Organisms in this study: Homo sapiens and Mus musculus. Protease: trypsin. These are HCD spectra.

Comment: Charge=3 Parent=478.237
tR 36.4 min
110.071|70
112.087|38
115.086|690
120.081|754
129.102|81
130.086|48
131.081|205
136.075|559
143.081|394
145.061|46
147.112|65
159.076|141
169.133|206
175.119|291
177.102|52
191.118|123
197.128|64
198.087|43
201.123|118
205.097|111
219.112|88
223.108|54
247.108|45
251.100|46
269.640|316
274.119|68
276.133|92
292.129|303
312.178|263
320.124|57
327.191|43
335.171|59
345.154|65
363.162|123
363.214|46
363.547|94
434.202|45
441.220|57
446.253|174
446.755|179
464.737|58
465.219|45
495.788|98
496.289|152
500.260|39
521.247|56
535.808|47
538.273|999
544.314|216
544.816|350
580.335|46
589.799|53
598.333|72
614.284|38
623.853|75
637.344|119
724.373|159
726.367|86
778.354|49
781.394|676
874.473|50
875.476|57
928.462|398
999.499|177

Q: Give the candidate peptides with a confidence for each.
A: AASGFAFGSVPEHR
Assignment confidence: very high, 99%

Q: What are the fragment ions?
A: y(1) +R 175.12, y(2) +H 312.18, y(3) +E 441.22, y(4) +P 538.27, y(4)^2+ 269.64, y(5) +V 637.34, y(6) +S 724.37, y(7) +G 781.39, y(8) +F 928.46, y(8)^2+ 464.74, y(9) +A 999.50, b(2) +AA 143.08, b(5) +SGF 434.20, y(4)-NH3 521.25, b(9)-H2O 778.35, a(2) 115.09, internal-AS-CO 131.08, internal-SG 145.06, internal-AS 159.08, internal-VP-CO 169.13, internal-GF-CO 177.10, internal-FA-CO 191.12, internal-VP 197.13, internal-GF 205.10, internal-FA 219.11, internal-SGF-H2O 274.12, internal-GFA 276.13, internal-SGF 292.13, imm(H) 110.07, imm(R-NH3) 112.09, imm(F) 120.08

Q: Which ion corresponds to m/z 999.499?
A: Peak m/z 999.499 -> y(9): the last 9 residues (AFGSVPEHR), charge 1+.

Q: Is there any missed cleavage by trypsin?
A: Zero missed sites.

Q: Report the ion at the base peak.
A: The identity of the m/z 538.273 peak is y(4): the last 4 residues (PEHR), charge 1+.

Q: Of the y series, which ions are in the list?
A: y1, y2, y3, y4, y5, y6, y7, y8 and y9.